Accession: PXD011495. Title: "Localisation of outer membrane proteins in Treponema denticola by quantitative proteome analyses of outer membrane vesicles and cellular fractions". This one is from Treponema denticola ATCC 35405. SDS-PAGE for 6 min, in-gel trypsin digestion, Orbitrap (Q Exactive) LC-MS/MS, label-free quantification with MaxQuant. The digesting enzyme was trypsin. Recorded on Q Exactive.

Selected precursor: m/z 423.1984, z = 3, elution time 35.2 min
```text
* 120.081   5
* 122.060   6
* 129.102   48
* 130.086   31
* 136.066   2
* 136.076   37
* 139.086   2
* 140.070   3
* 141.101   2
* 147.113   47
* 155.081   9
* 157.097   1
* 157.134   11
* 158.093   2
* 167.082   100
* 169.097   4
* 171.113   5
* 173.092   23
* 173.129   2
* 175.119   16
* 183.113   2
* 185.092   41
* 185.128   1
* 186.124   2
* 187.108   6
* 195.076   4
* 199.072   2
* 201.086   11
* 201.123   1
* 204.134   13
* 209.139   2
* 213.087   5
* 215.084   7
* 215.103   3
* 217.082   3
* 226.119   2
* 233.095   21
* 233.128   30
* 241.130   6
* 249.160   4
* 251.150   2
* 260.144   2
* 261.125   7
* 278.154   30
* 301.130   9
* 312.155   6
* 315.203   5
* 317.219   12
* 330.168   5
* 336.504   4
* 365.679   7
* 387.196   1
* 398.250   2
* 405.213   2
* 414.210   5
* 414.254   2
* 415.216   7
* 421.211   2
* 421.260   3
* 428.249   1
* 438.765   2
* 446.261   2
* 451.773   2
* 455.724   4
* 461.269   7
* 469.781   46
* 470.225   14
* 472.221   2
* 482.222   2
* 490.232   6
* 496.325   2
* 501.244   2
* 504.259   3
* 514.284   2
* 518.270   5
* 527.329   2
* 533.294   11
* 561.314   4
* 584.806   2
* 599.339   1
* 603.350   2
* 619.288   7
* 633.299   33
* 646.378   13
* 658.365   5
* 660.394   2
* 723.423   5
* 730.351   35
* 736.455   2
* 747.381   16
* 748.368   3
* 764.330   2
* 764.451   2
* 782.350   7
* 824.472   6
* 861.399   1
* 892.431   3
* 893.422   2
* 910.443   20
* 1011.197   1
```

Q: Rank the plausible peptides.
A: EMPYTRPDMK
Assignment confidence: near certain, 99%
Alternatives: none in contention

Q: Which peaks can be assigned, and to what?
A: [(147.113, "y1 +K"), (278.154, "y2 +M"), (490.232, "y4 +PD"), (747.381, "y6 +TR"), (910.443, "y7 +Y"), (455.724, "y7(2+)"), (336.504, "y8(3+) +P"), (129.102, "y1-H2O"), (130.086, "y1-NH3"), (260.144, "y2-H2O"), (261.125, "y2-NH3"), (472.221, "y4-H2O"), (730.351, "y6-NH3"), (365.679, "y6-NH3(2+)"), (892.431, "y7-H2O"), (893.422, "y7-NH3"), (233.095, "a2"), (518.270, "int(PYTR)"), (136.076, "immonium Y")]